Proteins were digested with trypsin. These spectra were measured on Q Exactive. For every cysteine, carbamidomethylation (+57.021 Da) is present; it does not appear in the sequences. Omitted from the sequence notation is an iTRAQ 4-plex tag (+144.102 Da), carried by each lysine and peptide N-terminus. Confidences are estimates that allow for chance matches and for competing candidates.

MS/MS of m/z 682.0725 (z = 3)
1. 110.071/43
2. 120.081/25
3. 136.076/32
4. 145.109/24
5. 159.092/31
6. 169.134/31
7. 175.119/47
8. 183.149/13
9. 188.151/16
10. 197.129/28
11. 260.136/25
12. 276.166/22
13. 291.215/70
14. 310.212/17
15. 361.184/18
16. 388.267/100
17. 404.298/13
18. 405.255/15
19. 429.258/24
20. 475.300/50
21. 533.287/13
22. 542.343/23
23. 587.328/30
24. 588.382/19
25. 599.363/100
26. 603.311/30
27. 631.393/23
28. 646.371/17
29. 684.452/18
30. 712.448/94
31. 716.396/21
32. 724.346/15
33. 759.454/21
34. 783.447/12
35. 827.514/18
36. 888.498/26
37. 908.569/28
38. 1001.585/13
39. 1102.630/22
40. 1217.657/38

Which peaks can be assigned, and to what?
Imm-Y 136.076
whole tag 145.109
internal PV-CO 169.134
internal PV 197.129
y1 291.215
internal IPV 310.212
y2 388.267
b3 429.258
y3 475.300
b4 542.343
y4 588.382
b5 599.363
a6 684.452
b6 712.448
b8 908.569

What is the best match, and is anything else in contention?
NLGIGIPVLASNYISPK, 99%

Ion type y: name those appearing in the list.
y1, y2, y3 and y4.

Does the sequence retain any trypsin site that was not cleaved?
The peptide contains none.